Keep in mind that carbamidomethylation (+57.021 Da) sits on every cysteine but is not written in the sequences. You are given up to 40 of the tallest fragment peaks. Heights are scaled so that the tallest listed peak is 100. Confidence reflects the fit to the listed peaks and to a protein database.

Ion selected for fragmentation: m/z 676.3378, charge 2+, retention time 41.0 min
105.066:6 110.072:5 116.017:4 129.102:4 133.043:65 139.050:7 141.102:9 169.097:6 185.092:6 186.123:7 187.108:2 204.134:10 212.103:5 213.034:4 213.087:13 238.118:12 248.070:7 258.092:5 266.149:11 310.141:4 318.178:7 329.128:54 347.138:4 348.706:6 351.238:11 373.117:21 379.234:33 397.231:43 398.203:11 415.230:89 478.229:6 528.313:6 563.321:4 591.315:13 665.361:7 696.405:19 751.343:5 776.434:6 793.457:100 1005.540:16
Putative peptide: VSCPDPPAIPNGK (prob. 0.99)
Mods: only the fixed ones; Monoisotopic mass: 1350.6602 Da; Precursor error: +0.6 ppm; Source protein: Sushi, von Willebrand factor type A, EGF and pentraxin domain-containing protein 1 (DPMN_082738, A0A9D3Y9T2); Taxon: Dreissena polymorpha; Neutral mass: 1350.661 Da; Order not fixed by the main ion series: V1-S2, P4-D5, P7-A8, G12-K13
Marked peaks:
105.066 6 ?
110.072 5 ?
116.017 4 ?
129.102 4 y1-H2O
133.043 65 imm. C(cam)
139.050 7 ?
141.102 9 ?
169.097 6 b2-H2O
185.092 6 int(PD-CO)
186.123 7 y2-H2O
187.108 2 b2
204.134 10 y2
212.103 5 int(PN)
213.034 4 ?
213.087 13 int(PD)
238.118 12 ?
248.070 7 int(SC)
258.092 5 int(CP)
266.149 11 int(PPA)
310.141 4 int(PDP)
318.178 7 y3
329.128 54 b3-H2O
347.138 4 b3
348.706 6 y7++
351.238 11 ?
373.117 21 int(CPD)
379.234 33 int(PPAI)
397.231 43 y8++
398.203 11 y4-NH3
415.230 89 y4
478.229 6 int(PDPPA)
528.313 6 y5
563.321 4 ?
591.315 13 int(PDPPAI)
665.361 7 ?
696.405 19 y7
751.343 5 ?
776.434 6 y8-NH3
793.457 100 y8
1005.540 16 y10

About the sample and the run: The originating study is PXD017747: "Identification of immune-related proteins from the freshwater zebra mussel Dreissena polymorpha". The sample under study is from Dreissena polymorpha. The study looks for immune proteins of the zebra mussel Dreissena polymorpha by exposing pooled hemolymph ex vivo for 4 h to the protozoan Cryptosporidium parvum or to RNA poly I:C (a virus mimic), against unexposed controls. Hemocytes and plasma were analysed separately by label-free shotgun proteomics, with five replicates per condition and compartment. Peptides were generated by digestion with trypsin. Analysis was carried out on Q Exactive HF.